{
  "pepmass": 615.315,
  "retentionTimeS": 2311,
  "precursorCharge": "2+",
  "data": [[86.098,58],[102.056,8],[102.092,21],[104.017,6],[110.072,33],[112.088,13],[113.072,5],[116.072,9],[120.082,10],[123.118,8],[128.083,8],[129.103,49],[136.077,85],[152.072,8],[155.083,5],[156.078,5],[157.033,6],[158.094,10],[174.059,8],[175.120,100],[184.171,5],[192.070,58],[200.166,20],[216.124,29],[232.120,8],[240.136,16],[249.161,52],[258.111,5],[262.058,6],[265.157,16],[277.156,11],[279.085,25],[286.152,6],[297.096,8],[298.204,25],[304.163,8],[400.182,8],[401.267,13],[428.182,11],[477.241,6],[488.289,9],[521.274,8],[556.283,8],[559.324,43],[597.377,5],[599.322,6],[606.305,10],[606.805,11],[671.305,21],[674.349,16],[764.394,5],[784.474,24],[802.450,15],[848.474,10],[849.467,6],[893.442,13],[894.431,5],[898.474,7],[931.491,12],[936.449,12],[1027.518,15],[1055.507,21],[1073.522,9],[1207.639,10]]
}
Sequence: YIEKDAALER with a sodium ion in place of a proton (+21.982 Da) (unlocalised)
Chance of being right: 0.90
Precursor neutral mass: 1228.615 Da
Matched peaks:
immonium L/I 86.098
immonium E 102.056
immonium R-NH3 112.088
immonium Y 136.077
y1-NH3 158.094
y1 175.120
a2 249.161
int(DAA) 258.111
b2 277.156
y2-H2O 286.152
y2 304.163
a3 400.182
b3 428.182
y8(2+) 477.241
y4 488.289
b4 556.283
y5 559.324
precursor-H2O(2+) 606.305
precursor-NH3(2+) 606.805
b5 671.305
y6 674.349
y7 802.450
y8-NH3 936.449
a9 1027.518
b9 1055.507

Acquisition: Sampled organism(s): Mycolicibacterium smegmatis MC2 155. Sample details: strain: MC2155; treatment: anti-FLAG co-immunoprecipitation. The sample was digested using trypsin. Instrument | Q Exactive.